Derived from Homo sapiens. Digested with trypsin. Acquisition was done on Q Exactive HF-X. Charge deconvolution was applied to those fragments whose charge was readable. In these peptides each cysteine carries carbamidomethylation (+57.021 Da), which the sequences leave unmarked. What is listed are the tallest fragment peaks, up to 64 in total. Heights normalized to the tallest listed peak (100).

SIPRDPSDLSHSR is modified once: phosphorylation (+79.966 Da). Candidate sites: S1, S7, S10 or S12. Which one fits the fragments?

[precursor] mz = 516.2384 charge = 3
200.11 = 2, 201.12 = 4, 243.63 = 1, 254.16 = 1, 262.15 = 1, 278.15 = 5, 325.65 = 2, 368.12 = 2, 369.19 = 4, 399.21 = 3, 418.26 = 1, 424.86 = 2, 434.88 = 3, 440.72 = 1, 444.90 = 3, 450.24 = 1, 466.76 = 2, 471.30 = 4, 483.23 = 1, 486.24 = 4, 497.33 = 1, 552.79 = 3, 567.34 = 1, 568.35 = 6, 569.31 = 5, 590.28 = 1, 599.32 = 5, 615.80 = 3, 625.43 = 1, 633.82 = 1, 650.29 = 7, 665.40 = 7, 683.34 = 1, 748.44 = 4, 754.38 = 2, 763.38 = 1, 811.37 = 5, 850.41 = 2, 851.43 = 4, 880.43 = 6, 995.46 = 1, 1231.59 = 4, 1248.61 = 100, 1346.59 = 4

The location is S7: SIPRDPS[+79.9663]DLSHSR. Localization to S7 is in line with y4(2+) at 243.63, y4 at 486.24 and y5 at 599.32; localization to S10 is not. Supporting ion data: y3 at 399.21, y4 at 486.24 and y5 at 599.32. Fit: S7, not S12. The assignment to S7 agrees with b2 at 201.12, b5 at 569.31 and y11 at 1346.59, while the assignment to S1 does not.

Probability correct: 0.99
Ion assignments: 200.11 y3(2+), 201.12 b2, 243.63 y4(2+), 254.16 internal PR, 262.15 y2, 369.19 internal PRD, 399.21 y3, 440.72 y8-H3PO4(2+), 486.24 y4, 569.31 b5, 599.32 y5, 850.41 b8-H3PO4, 880.43 y8-H3PO4, 995.46 y9-H3PO4, 1248.61 y11-H3PO4, 1346.59 y11